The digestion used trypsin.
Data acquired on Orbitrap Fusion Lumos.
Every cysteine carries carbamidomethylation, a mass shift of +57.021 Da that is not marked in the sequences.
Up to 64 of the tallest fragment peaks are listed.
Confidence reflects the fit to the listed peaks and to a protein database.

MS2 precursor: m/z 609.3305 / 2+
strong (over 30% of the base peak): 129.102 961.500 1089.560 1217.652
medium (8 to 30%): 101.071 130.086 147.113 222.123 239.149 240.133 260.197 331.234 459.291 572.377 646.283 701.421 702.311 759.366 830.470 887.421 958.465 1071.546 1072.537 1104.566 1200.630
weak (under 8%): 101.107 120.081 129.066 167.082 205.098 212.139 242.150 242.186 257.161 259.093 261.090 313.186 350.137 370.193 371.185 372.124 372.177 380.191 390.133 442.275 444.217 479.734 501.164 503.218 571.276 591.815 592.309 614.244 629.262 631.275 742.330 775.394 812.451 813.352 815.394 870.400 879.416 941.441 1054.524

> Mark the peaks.
101.071 -> immonium Q, 101.107 -> a1, 129.102 -> y1-H2O, 130.086 -> y1-NH3, 147.113 -> y1, 239.149 -> b2-H2O, 240.133 -> b2-NH3, 242.150 -> LQ internal, 242.186 -> y2-H2O, 257.161 -> b2, 259.093 -> EE internal, 260.197 -> y2, 261.090 -> ME internal, 313.186 -> LQA internal, 331.234 -> y3, 370.193 -> b3-H2O, 371.185 -> b6-H2O^2, 372.124 -> MEE-H2O internal, 372.177 -> EEL internal, 380.191 -> b6^2, 390.133 -> MEE internal, 444.217 -> b7^2, 459.291 -> y4, 479.734 -> b8^2, 503.218 -> MEEL internal, 572.377 -> y5, 629.262 -> b5-NH3, 646.283 -> b5, 701.421 -> y6, 759.366 -> b6, 812.451 -> y7-H2O, 870.400 -> b7-NH3, 887.421 -> b7, 941.441 -> b8-NH3, 958.465 -> b8, 961.500 -> y8, 1054.524 -> b9-NH3, 1071.546 -> b9, 1072.537 -> y9-NH3, 1089.560 -> y9, 1217.652 -> precursor

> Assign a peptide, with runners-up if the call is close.
1. KQMEELQALK [0.99]

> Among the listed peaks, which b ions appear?
b2, b5, b6, b7, b8 and b9.

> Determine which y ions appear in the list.
y1, y2, y3, y4, y5, y6, y8 and y9.

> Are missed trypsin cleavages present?
Missed cleavage count: 1; located after K1.